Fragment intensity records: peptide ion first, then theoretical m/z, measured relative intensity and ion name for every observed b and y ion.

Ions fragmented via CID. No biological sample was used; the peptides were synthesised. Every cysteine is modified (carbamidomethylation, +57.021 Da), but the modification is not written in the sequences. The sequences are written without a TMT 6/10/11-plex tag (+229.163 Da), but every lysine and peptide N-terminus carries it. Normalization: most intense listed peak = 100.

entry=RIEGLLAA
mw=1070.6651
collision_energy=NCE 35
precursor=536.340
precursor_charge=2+
- 161.092 | 15 = y_2
- 343.213 | 31 = b_4^2+
- 386.271 | 92 = b_1
- 387.260 | 31 = y_4
- 399.755 | 46 = b_5^2+
- 456.297 | 100 = b_6^2+
- 491.816 | 54 = b_7^2+
- 628.398 | 15 = b_3
- 685.419 | 8 = b_4
- 686.408 | 8 = y_7
- 798.503 | 38 = b_5
- 911.588 | 23 = b_6
//

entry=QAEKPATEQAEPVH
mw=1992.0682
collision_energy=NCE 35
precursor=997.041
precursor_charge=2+
- 352.198 | 12 = y_3
- 358.229 | 5 = b_1
- 552.278 | 5 = y_5
- 558.308 | 6 = b_3
- 592.856 | 1 = b_7^2+
- 657.377 | 7 = b_8^2+
- 680.336 | 3 = y_6
- 721.406 | 9 = b_9^2+
- 756.925 | 28 = b_10^2+
- 809.379 | 11 = y_7
- 818.431 | 9 = y_13^2+
- 821.446 | 100 = b_11^2+
- 869.972 | 54 = b_12^2+
- 910.427 | 17 = y_8
- 915.566 | 30 = b_4
- 919.507 | 96 = b_13^2+
- 1012.619 | 1 = b_5
- 1078.516 | 15 = y_10
- 1083.656 | 2 = b_6
- 1184.704 | 4 = b_7
- 1313.747 | 6 = b_8
- 1435.774 | 6 = y_11
- 1441.805 | 5 = b_9
- 1512.842 | 14 = b_10
- 1564.817 | 1 = y_12
- 1641.885 | 41 = b_11
- 1838.006 | 4 = b_13
//

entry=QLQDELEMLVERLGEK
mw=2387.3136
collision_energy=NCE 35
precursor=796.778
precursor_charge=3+
- 253.163 | 2 = y_2^2+
- 358.229 | 15 = b_1
- 376.276 | 42 = y_1
- 416.266 | 25 = y_5^2+
- 471.313 | 21 = b_2
- 480.787 | 4 = y_6^2+
- 505.318 | 6 = y_2
- 562.340 | 45 = y_3
- 586.864 | 19 = y_8^2+
- 599.371 | 17 = b_3
- 652.384 | 45 = y_9^2+
- 675.424 | 40 = y_4
- 714.398 | 100 = b_4
- 716.905 | 8 = y_10^2+
- 773.447 | 70 = y_11^2+
- 831.525 | 6 = y_5
- 837.969 | 87 = y_12^2+
- 843.441 | 34 = b_5
- 857.456 | 38 = b_12^2+
- 895.482 | 32 = y_13^2+
- 913.998 | 13 = b_13^2+
- 942.509 | 11 = b_14^2+
- 956.525 | 15 = b_6
- 959.511 | 15 = y_14^2+
- 960.568 | 17 = y_6
- 1007.030 | 57 = b_15^2+
- 1016.053 | 38 = y_15^2+
- 1059.636 | 4 = y_7
- 1085.568 | 32 = b_7
- 1216.608 | 23 = b_8
- 1329.692 | 2 = b_9
- 1428.761 | 2 = b_10
- 1557.803 | 4 = b_11
//

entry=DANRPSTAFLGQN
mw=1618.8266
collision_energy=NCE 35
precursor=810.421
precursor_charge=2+
- 261.119 | 2 = y_2
- 318.141 | 2 = y_3
- 345.197 | 34 = b_1
- 416.234 | 4 = b_2
- 431.225 | 2 = y_4
- 435.735 | 1 = b_6^2+
- 486.259 | 4 = b_7^2+
- 521.778 | 12 = b_8^2+
- 530.277 | 7 = b_3
- 578.293 | 4 = y_5
- 595.312 | 51 = b_9^2+
- 638.326 | 12 = y_12^2+
- 649.330 | 1 = y_6
- 651.854 | 50 = b_10^2+
- 680.365 | 40 = b_11^2+
- 686.378 | 25 = b_4
- 744.394 | 100 = b_12^2+
- 870.463 | 3 = b_6
- 934.463 | 10 = y_9
- 971.511 | 4 = b_7
- 1042.548 | 13 = b_8
- 1090.564 | 4 = y_10
- 1189.616 | 20 = b_9
- 1204.607 | 4 = y_11
- 1275.644 | 26 = y_12
- 1302.700 | 13 = b_10
- 1359.722 | 11 = b_11
//

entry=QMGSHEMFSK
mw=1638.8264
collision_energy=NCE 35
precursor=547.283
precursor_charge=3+
- 305.692 | 2 = y_3^2+
- 358.229 | 2 = b_1
- 371.212 | 3 = y_4^2+
- 376.276 | 24 = y_1
- 385.694 | 28 = b_5^2+
- 435.733 | 1 = y_5^2+
- 450.216 | 100 = b_6^2+
- 463.308 | 47 = y_2
- 489.269 | 8 = b_2
- 504.263 | 9 = y_6^2+
- 515.736 | 70 = b_7^2+
- 576.289 | 3 = y_8^2+
- 589.270 | 23 = b_8^2+
- 610.376 | 58 = y_3
- 632.786 | 5 = b_9^2+
- 633.323 | 21 = b_4
- 641.810 | 3 = y_9^2+
- 741.417 | 51 = y_4
- 770.382 | 9 = b_5
- 870.459 | 11 = y_5
- 899.424 | 1 = b_6
//

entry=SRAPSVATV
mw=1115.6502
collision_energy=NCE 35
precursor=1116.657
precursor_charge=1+
- 317.202 | 5 = b_1
- 473.303 | 89 = b_2
- 544.340 | 67 = b_3
- 573.324 | 14 = y_6
- 641.393 | 1 = b_4
- 644.361 | 16 = y_7
- 728.425 | 13 = b_5
- 800.462 | 42 = y_8
- 827.494 | 33 = b_6
- 898.531 | 41 = b_7
- 999.578 | 100 = b_8
//

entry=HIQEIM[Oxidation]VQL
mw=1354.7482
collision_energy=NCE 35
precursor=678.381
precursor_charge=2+
- 260.160 | 5 = y_2
- 359.229 | 3 = y_3
- 367.229 | 1 = b_1
- 369.211 | 2 = b_4^2+
- 425.753 | 5 = b_5^2+
- 480.313 | 4 = b_2
- 499.271 | 66 = b_6^2+
- 506.264 | 6 = y_4
- 548.805 | 27 = b_7^2+
- 608.372 | 5 = b_3
- 612.834 | 100 = b_8^2+
- 619.348 | 2 = y_5
- 737.414 | 6 = b_4
- 850.498 | 20 = b_5
- 876.450 | 2 = y_7
- 997.534 | 14 = b_6
- 1096.602 | 27 = b_7
//

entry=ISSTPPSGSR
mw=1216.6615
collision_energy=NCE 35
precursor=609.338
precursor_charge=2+
- 175.119 | 2 = y_1
- 252.132 | 1 = y_5^2+
- 262.151 | 1 = y_2
- 319.172 | 1 = y_3
- 343.254 | 22 = b_1
- 406.204 | 2 = y_4
- 430.286 | 11 = b_2
- 438.215 | 1 = y_9^2+
- 503.257 | 4 = y_5
- 517.318 | 20 = b_3
- 600.310 | 100 = y_6
- 618.366 | 23 = b_4
- 701.358 | 7 = y_7
- 715.419 | 2 = b_5
- 788.390 | 12 = y_8
- 812.472 | 1 = b_6
- 875.422 | 53 = y_9
- 899.504 | 5 = b_7
- 956.525 | 2 = b_8
- 1043.557 | 9 = b_9
//

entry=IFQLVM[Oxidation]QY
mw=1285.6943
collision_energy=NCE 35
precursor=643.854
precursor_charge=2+
- 310.140 | 12 = y_2
- 343.254 | 4 = b_1
- 457.175 | 50 = y_3
- 490.323 | 13 = b_2
- 556.244 | 10 = y_4
- 618.381 | 11 = b_3
- 669.328 | 5 = y_5
- 731.465 | 20 = b_4
- 797.386 | 4 = y_6
- 830.534 | 100 = b_5
- 944.455 | 4 = y_7
- 977.569 | 33 = b_6
- 1105.628 | 2 = b_7
//